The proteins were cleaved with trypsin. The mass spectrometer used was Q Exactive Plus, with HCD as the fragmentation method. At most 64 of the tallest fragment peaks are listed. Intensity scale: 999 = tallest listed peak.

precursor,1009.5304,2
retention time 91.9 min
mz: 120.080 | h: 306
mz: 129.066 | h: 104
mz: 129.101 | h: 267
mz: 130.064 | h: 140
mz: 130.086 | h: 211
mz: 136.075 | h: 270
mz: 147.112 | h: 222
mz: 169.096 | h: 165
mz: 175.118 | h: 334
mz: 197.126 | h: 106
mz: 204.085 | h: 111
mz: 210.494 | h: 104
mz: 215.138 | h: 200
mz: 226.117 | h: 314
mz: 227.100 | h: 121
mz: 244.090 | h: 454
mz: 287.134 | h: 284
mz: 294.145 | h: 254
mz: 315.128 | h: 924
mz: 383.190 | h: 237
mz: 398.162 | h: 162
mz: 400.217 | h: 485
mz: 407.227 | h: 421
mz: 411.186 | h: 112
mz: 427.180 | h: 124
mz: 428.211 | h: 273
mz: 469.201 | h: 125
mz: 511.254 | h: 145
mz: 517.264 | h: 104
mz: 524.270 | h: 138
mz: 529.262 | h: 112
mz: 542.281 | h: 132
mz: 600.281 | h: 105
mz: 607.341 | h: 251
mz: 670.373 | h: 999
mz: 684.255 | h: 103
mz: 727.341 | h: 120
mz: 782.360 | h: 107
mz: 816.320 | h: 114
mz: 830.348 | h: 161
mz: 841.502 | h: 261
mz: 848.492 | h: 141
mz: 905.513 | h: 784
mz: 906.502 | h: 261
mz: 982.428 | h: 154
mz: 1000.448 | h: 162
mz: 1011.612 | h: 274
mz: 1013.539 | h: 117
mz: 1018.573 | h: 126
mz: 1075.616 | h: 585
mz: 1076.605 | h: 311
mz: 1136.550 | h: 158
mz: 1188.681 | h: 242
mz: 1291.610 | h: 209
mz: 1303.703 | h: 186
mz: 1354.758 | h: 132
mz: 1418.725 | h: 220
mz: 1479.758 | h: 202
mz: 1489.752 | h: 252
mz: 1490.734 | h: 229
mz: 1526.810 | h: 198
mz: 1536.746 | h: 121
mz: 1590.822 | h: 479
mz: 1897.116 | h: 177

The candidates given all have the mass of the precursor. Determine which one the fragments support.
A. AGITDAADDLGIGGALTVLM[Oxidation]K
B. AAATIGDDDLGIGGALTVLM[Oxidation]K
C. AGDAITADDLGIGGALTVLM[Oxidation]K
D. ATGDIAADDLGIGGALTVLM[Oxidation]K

Answer: C
Count of matched b and y ions: 13 for A, 12 for B, 17 for C and 12 for D.

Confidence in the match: 99%
Annotation: b2 at 129.066 | y1-H2O at 129.101 | y1-NH3 at 130.086 | y1 at 147.112 | internal-IT-H2O at 197.126 | internal-IT at 215.138 | b3 at 244.090 | a4 at 287.134 | y2 at 294.145 | b4 at 315.128 | a5 at 400.217 | y3 at 407.227 | b5 at 428.211 | b6-H2O at 511.254 | b6 at 529.262 | y5 at 607.341 | b9 at 830.348 | y9-CH4SO at 841.502 | y8 at 848.492 | y9 at 905.513 | b11-H2O at 982.428 | b11 at 1000.448 | y11-CH4SO at 1011.612 | y10 at 1018.573 | y11 at 1075.616 | y12 at 1188.681 | y13 at 1303.703 | y14 at 1418.725 | y15 at 1489.752 | y16 at 1590.822